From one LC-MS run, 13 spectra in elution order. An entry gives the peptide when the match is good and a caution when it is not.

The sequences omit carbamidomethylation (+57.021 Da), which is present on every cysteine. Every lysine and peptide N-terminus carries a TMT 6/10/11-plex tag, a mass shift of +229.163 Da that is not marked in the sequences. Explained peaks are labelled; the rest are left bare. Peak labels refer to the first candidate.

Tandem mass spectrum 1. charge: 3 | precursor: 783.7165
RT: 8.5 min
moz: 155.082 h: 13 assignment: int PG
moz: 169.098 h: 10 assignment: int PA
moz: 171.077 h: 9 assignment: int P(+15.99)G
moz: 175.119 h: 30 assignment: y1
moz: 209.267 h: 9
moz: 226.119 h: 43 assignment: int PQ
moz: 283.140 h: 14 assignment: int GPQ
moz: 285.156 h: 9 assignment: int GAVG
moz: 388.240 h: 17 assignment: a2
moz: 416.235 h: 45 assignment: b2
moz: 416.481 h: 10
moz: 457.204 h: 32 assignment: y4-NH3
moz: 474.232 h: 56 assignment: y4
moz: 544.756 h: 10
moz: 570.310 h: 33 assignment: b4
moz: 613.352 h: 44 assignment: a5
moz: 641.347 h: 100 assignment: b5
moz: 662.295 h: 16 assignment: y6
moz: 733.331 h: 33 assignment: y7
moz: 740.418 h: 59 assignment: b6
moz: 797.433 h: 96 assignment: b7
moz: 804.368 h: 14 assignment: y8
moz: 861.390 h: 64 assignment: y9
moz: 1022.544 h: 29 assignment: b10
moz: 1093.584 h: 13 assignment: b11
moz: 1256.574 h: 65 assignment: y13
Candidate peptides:
  GEPGAVGPAGAP(+15.99)GPQGAAGMP(+15.99)GER (0.65)
  something else (0.35)

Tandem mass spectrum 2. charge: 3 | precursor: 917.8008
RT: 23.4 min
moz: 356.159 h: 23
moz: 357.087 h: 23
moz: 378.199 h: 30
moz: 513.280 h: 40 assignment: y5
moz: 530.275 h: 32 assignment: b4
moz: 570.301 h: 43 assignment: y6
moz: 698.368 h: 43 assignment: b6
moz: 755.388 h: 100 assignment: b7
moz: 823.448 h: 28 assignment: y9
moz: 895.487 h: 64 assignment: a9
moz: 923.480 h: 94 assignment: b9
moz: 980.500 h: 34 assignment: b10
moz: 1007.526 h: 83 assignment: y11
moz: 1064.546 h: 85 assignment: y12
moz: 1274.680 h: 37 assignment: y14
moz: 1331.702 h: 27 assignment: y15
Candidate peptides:
  GDAGPAGPAGPAGNTGPLGPSGPVGPP(+15.99)GAR (0.35)
  something else (0.65)

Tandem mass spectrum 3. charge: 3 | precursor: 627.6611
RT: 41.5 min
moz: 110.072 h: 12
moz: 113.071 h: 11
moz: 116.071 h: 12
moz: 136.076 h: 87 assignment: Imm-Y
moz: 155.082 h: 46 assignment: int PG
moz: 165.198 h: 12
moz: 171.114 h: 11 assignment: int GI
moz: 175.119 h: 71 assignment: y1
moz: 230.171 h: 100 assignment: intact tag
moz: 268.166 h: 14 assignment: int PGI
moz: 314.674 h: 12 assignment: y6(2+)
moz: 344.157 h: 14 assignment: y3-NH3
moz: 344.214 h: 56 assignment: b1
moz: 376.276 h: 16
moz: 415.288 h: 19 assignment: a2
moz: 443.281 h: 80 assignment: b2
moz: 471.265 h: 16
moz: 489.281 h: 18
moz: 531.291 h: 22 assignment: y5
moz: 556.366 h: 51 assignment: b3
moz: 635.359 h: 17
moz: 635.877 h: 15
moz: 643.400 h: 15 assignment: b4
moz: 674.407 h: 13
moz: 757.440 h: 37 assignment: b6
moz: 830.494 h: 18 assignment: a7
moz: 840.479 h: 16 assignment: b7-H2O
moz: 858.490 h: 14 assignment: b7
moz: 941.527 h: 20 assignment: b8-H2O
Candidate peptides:
  NVLSGGTTMYPGIADR (0.99)
Mods: only the fixed ones
Precursor mass error: -2.7 ppm

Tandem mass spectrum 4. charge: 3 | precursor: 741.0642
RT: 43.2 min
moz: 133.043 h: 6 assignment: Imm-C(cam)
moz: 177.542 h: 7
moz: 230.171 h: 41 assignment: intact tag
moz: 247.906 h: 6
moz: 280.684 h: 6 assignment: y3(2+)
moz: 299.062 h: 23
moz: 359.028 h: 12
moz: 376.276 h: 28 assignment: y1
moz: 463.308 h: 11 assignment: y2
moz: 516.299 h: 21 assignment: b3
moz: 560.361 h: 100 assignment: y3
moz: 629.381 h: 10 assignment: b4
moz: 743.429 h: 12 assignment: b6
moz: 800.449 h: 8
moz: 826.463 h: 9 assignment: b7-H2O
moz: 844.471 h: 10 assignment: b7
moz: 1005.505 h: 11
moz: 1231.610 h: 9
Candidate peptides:
  NATLGGTCLNVGCIPSK selected as M+1 (0.98)
Mods: only the fixed ones
Organism: Danio rerio

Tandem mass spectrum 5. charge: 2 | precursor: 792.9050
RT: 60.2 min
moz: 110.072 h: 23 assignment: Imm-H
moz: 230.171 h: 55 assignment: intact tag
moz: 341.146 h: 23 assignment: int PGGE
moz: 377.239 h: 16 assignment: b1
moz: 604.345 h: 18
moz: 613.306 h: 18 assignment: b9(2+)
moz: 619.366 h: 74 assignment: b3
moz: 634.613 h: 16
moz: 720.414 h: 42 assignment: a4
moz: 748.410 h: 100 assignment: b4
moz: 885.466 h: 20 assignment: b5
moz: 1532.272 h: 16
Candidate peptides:
  FLEEHPGGEEVL (0.90)
Mods: only the fixed ones
Precursor mass error: -5.0 ppm
Organism: Danio rerio

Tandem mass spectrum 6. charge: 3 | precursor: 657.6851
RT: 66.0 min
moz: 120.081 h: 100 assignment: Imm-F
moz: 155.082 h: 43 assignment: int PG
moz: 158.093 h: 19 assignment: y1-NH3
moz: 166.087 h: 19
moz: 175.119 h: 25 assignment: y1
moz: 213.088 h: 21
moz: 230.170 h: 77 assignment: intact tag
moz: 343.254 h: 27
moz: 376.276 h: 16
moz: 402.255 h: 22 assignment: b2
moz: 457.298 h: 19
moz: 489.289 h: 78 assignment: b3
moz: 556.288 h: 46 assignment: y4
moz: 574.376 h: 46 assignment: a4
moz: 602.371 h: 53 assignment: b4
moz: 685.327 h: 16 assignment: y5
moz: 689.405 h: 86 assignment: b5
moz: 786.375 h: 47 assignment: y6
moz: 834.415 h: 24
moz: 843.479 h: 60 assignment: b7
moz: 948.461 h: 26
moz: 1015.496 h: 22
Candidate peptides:
  ATSISPGLVETEFAYR selected as M+1 (0.99)
Mods: only the fixed ones
Organism: Danio rerio

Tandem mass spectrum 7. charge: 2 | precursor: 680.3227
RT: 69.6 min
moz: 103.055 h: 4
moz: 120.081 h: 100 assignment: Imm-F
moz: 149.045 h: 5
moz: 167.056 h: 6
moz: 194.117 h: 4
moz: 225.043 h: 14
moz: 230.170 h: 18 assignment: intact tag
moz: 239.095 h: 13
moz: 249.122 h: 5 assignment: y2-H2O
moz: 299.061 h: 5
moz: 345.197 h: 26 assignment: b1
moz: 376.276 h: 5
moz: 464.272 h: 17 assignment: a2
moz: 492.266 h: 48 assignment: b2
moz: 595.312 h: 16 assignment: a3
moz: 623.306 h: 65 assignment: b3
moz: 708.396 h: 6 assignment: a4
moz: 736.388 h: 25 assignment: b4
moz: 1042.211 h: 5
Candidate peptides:
  DFMIQGGDFT (0.60)
  something else (0.40)

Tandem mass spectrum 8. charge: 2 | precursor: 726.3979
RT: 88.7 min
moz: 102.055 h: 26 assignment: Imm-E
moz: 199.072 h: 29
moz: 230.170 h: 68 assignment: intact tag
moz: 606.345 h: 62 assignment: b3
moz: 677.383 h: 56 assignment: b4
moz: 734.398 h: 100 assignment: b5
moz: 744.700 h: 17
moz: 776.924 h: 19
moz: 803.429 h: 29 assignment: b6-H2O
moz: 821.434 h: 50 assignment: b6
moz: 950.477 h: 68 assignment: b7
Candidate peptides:
  FTQAGSEVSALL (0.90)
Mods: only the fixed ones
Precursor mass error: -4.0 ppm
Organism: Danio rerio

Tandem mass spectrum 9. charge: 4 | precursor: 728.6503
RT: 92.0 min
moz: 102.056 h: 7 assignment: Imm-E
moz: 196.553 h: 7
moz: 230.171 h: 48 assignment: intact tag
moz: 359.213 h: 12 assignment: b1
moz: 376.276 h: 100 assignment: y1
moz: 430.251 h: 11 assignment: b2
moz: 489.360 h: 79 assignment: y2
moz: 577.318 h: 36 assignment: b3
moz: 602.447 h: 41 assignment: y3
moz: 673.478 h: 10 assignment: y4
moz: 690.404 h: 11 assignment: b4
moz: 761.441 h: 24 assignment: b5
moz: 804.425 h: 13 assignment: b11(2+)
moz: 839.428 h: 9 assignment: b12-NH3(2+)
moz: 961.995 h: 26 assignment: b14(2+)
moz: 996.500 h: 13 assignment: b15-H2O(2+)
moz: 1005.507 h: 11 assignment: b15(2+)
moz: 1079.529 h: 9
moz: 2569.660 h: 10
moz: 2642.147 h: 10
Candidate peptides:
  EAFLASDDKGDSLDSVEALIK selected as M+1 (0.99)
Mods: only the fixed ones
Organism: Danio rerio

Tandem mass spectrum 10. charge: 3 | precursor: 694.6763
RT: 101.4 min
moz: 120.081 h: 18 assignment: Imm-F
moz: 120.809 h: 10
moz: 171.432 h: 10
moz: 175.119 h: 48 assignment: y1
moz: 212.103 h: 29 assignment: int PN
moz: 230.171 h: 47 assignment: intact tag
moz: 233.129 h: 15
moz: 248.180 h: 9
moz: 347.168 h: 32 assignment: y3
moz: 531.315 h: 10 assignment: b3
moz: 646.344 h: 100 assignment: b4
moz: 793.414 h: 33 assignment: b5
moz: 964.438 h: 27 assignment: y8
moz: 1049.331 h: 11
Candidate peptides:
  LGMDFPNLPYLEDGDR selected as M+1 (0.90)
Mods: only the fixed ones
Organism: Danio rerio

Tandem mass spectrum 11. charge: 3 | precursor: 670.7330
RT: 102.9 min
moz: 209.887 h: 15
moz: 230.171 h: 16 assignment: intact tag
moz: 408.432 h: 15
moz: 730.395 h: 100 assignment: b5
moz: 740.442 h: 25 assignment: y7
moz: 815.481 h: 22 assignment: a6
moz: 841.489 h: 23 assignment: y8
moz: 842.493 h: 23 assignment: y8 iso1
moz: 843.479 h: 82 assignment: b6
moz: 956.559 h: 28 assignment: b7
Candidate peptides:
  QLDSGLLLVTGPLAINR selected as M+1 (0.90)
Mods: only the fixed ones
Organism: Danio rerio

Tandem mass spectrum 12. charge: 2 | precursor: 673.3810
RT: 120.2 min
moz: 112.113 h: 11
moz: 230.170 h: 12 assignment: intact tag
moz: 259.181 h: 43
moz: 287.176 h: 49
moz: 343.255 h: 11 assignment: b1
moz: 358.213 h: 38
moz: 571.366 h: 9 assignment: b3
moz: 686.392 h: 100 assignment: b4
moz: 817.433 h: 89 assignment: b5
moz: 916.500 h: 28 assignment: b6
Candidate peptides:
  LIDDMVAQVL (0.99)
Mods: only the fixed ones
Precursor mass error: -3.8 ppm
Organism: Danio rerio

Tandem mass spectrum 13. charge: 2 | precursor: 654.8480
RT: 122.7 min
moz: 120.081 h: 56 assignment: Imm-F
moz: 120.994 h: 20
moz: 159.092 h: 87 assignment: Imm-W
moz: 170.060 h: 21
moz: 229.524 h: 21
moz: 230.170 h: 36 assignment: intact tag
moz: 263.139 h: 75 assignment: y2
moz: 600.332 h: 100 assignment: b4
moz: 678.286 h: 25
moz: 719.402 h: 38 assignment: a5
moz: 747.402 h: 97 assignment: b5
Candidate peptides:
  AANNFLWPF (0.55)
  something else (0.45)

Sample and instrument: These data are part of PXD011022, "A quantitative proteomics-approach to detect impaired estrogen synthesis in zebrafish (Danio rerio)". The sample analysed here came from Danio rerio. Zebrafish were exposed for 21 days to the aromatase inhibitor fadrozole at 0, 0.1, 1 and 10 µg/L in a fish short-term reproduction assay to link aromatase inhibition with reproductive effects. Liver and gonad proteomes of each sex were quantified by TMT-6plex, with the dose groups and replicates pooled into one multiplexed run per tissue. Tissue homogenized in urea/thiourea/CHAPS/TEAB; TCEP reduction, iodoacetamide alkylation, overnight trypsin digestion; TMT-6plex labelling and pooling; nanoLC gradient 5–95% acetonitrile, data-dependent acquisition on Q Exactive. For digestion, trypsin was used. Acquired on Q Exactive.